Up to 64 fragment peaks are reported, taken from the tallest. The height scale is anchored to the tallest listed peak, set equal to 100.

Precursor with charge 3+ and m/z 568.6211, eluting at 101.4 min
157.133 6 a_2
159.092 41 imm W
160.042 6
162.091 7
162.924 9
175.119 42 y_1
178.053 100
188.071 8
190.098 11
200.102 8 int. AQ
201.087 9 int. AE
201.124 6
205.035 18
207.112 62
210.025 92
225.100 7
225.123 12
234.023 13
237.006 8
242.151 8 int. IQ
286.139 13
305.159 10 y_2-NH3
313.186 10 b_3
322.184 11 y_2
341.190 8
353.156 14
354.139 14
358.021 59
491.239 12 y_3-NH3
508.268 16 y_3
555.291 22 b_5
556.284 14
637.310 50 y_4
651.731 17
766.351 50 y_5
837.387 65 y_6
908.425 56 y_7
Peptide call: LAQQNIQAAEEWFR - firm
Theoretical neutral mass: 1702.8427 Da
Error: -0.7 ppm
Backbone bonds with an ion: 9 of 13
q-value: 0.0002
Neutral mass: 1702.841 Da
Residues the ladder does not order: L1-Q3, Q4-N5, I6-Q7

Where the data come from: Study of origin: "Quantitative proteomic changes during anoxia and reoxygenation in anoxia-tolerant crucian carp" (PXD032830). The study asks how the proteome of the anoxia-tolerant crucian carp responds to anoxia and reoxygenation. Brain, heart and liver from fish kept in normoxia, five days of anoxia, or five days of anoxia plus one day of reoxygenation (six fish per group) were analysed by label-free proteomics. Conditions of this sample: organism: Carassius carassius. Enzymatic digestion was performed using trypsin. Run on Q Exactive.